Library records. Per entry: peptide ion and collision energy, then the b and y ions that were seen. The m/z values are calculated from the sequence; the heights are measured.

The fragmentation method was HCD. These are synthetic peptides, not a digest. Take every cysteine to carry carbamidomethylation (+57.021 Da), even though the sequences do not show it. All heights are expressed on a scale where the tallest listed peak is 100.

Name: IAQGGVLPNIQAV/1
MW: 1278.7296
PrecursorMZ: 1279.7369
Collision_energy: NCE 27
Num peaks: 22
118.086 1 y1
185.128 1 b2
313.187 3 b3
317.182 4 y3
370.208 1 b4
427.230 2 b5
430.266 3 y4
526.298 21 b6
544.309 1 y5
639.382 20 b7
641.362 100 y6
736.435 3 b8
754.446 23 y7
850.478 9 b9
853.514 1 y8
910.536 1 y9
963.562 16 b10
967.557 3 y10
1091.621 5 b11
1095.616 2 y11
1162.658 4 b12
1166.653 1 y12

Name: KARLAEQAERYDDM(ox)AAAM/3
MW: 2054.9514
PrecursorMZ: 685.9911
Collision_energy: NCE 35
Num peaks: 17
150.058 60 y1
200.139 2 b2
221.095 35 y2
292.133 2 y3
335.206 3 b6^2+
356.240 2 b3
399.235 2 b7^2+
434.754 3 b8^2+
577.325 3 b10^2+
658.857 3 b11^2+
669.404 3 b6
716.371 21 b12^2+
773.884 100 b13^2+
847.402 42 b14^2+
882.920 29 b15^2+
918.439 23 b16^2+
953.957 8 b17^2+

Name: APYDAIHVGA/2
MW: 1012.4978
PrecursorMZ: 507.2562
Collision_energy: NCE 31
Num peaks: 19
147.076 5 y2
169.097 30 b2
246.145 11 y3
332.160 3 b3
383.204 34 y4
384.687 21 b7^2+
423.211 1 y8^2+
434.222 2 b8^2+
447.187 13 b4
462.732 5 b9^2+
471.738 100 y9^2+
496.288 7 y5
518.225 4 b5
567.325 15 y6
631.309 8 b6
682.352 43 y7
768.367 11 b7
845.415 58 y8
942.468 7 y9

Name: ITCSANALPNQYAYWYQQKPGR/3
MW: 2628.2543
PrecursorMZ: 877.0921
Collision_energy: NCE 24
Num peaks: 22
215.139 11 b2
329.193 16 y3
375.170 3 b3
462.202 3 b4
533.239 4 b5
613.309 2 y9^2+
647.282 3 b6
713.405 4 y6
718.319 9 b7
831.403 6 b8
876.469 4 y7
899.937 100 y14^2+
956.479 38 y15^2+
991.997 24 y16^2+
1049.019 34 y17^2+
1062.548 4 y8
1084.537 21 y18^2+
1128.053 26 y19^2+
1208.069 17 y20^2+
1225.611 4 y9
1296.648 4 y10
1798.866 4 y14

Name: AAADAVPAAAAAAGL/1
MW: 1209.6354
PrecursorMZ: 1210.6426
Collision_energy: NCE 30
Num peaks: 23
132.102 1 y1
143.081 5 b2
189.123 2 y2
214.119 15 b3
260.160 3 y3
329.146 47 b4
331.198 2 y4
400.183 75 b5
402.235 4 y5
473.272 4 y6
499.251 68 b6
544.309 4 y7
596.304 11 b7
615.346 1 y8
667.341 16 b8
712.399 100 y9
738.378 24 b9
809.415 20 b10
811.467 3 y10
880.452 15 b11
951.489 9 b12
1022.527 3 b13
1079.548 1 b14